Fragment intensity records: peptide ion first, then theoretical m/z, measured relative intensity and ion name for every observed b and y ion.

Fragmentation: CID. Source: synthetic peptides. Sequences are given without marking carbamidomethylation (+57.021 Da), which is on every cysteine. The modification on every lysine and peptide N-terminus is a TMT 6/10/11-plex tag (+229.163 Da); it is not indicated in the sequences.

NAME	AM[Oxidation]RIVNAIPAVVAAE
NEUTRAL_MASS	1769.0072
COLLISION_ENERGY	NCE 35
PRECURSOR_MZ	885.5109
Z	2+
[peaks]
    [389.2031,21] y4
    [501.2918,52] b7(2+)
    [557.8339,198] b8(2+)
    [606.3602,52] b9(2+)
    [641.8788,302] b10(2+)
    [656.3614,260] y7
    [691.4130,718] b11(2+)
    [717.4279,10] b4
    [740.9472,822] b12(2+)
    [769.4454,31] y8
    [776.4658,999] b13(2+)
    [811.9843,500] b14(2+)
    [816.4963,42] b5
    [930.5392,31] b6
    [1001.5764,73] b7
    [1114.6604,895] b8
    [1282.7502,52] b10
    [1381.8187,83] b11
    [1480.8871,31] b12

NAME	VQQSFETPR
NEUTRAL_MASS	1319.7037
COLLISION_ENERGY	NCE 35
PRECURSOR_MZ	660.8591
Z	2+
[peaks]
    [272.1717,100] y2
    [329.2386,490] b1
    [373.2194,480] y3
    [457.2972,200] b2
    [502.2620,40] y4
    [585.3558,180] b3
    [649.3304,60] y5
    [672.3878,140] b4
    [736.3624,160] y6
    [819.4562,190] b5
    [864.4210,150] y7
    [948.4988,999] b6
    [992.4796,509] y8
    [1049.5465,460] b7
    [1146.5992,70] b8

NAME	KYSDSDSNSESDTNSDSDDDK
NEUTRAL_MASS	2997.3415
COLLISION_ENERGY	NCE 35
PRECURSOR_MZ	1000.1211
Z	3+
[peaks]
    [376.2757,219] y1
    [419.2654,24] b3(2+)
    [476.7788,512] b4(2+)
    [491.3027,171] y2
    [562.7489,24] y8(2+)
    [577.8083,682] b6(2+)
    [587.4281,97] b1
    [606.3297,268] y3
    [613.2727,24] y9(2+)
    [621.3243,24] b7(2+)
    [670.7862,73] y10(2+)
    [678.3458,171] b8(2+)
    [714.3022,49] y11(2+)
    [721.3566,219] y4
    [786.3831,439] b10(2+)
    [808.3886,609] y5
    [822.3395,24] y13(2+)
    [829.8991,122] b11(2+)
    [879.3610,97] y14(2+)
    [887.4126,877] b12(2+)
    [922.8770,97] y15(2+)
    [923.4155,219] y6
    [937.9365,366] b13(2+)
    [952.5504,999] b4
    [980.3904,146] y16(2+)
    [1010.4476,146] y7
    [1038.4739,49] b15(2+)
    [1039.5824,122] b5
    [1095.9874,804] b16(2+)
    [1124.4905,244] y8
    [1139.5034,49] b17(2+)
    [1154.6094,146] b6
    [1197.0168,219] b18(2+)
    [1206.4677,49] y20(2+)
    [1225.5382,487] y9
    [1241.6414,73] b7
    [1254.5304,390] b19(2+)
    [1312.0438,609] b20(2+)
    [1340.5651,146] y10
    [1355.6843,97] b8
    [1427.5972,268] y11
    [1442.7163,24] b9
    [1571.7589,73] b10
    [1773.8179,24] b12
    [1844.7467,122] y15

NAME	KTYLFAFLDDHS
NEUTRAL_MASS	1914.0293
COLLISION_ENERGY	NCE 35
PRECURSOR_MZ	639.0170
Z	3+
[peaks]
    [243.1088,30] y2
    [294.2177,10] b1(2+)
    [344.7415,20] b2(2+)
    [358.1357,60] y3
    [426.2732,60] b3(2+)
    [473.1627,10] y4
    [482.8152,130] b4(2+)
    [556.3494,160] b5(2+)
    [586.2467,40] y5
    [587.4281,30] b1
    [591.8680,130] b6(2+)
    [614.2877,20] y10(2+)
    [665.4022,260] b7(2+)
    [721.9442,120] b8(2+)
    [733.3151,20] y6
    [779.4577,729] b9(2+)
    [804.3522,10] y7
    [836.9712,999] b10(2+)
    [951.4207,10] y8
    [964.6232,10] b4
    [1182.7288,10] b6

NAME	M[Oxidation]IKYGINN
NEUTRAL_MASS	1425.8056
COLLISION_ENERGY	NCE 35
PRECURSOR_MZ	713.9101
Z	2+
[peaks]
    [247.1037,30] y2
    [360.1878,30] y3
    [377.2056,110] b1
    [469.2689,30] y6(2+)
    [490.2897,70] b2
    [505.8091,200] b4(2+)
    [525.8109,80] y7(2+)
    [534.3198,190] b5(2+)
    [580.2725,70] y5
    [590.8619,310] b6(2+)
    [647.8833,999] b7(2+)
    [847.5475,70] b3
    [937.5305,100] y6
    [1010.6109,40] b4
    [1050.6145,130] y7
    [1067.6323,90] b5
    [1180.7164,70] b6

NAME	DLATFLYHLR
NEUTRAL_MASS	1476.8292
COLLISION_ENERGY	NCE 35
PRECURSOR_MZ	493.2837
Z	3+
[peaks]
    [175.1190,50] y1
    [213.1346,70] y3(2+)
    [288.2030,130] y2
    [294.6663,150] y4(2+)
    [345.1971,60] b1
    [351.2083,210] y5(2+)
    [425.2619,759] y3
    [458.2812,110] b2
    [475.2664,450] y7(2+)
    [510.7849,30] y8(2+)
    [529.3184,200] b3
    [567.3269,30] y9(2+)
    [588.3253,999] y4
    [595.8240,130] b8(2+)
    [630.3660,370] b4
    [652.3660,80] b9(2+)
    [701.4093,340] y5
    [777.4344,509] b5
    [848.4777,70] y6
    [890.5185,150] b6
    [949.5254,10] y7
    [1053.5818,40] b7

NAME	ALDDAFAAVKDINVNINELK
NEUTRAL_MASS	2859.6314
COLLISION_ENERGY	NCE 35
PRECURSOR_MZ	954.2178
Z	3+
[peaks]
    [301.2073,70] b1
    [376.2757,210] y1
    [414.2914,90] b2
    [489.3598,240] y2
    [529.3184,480] b3
    [529.8240,110] y7(2+)
    [618.4024,90] y3
    [643.3875,50] y9(2+)
    [644.3453,719] b4
    [700.9009,20] y10(2+)
    [715.3824,240] b5
    [730.9293,300] b10(2+)
    [732.4453,350] y4
    [788.4427,989] b11(2+)
    [844.9848,230] b12(2+)
    [845.5294,370] y5
    [862.4508,230] b6
    [879.5299,330] y11(2+)
    [902.0063,919] b13(2+)
    [929.0641,90] y12(2+)
    [933.4879,260] b7
    [959.5723,220] y6
    [964.5827,120] y13(2+)
    [1000.1013,240] y14(2+)
    [1004.5250,220] b8
    [1008.5620,470] b15(2+)
    [1058.6407,190] y7
    [1065.1040,280] b16(2+)
    [1073.6355,180] y15(2+)
    [1103.5934,150] b9
    [1109.1541,999] y16(2+)
    [1122.1255,100] b17(2+)
    [1166.6675,749] y17(2+)
    [1172.6836,350] y8
    [1186.6467,370] b18(2+)
    [1224.1809,200] y18(2+)
    [1243.1887,200] b19(2+)
    [1280.7230,190] y19(2+)
    [1285.7677,420] y9
    [1400.7947,160] y10
    [1460.8513,30] b10
    [1575.8783,40] b11
    [1688.9624,20] b12
    [1758.0526,30] y11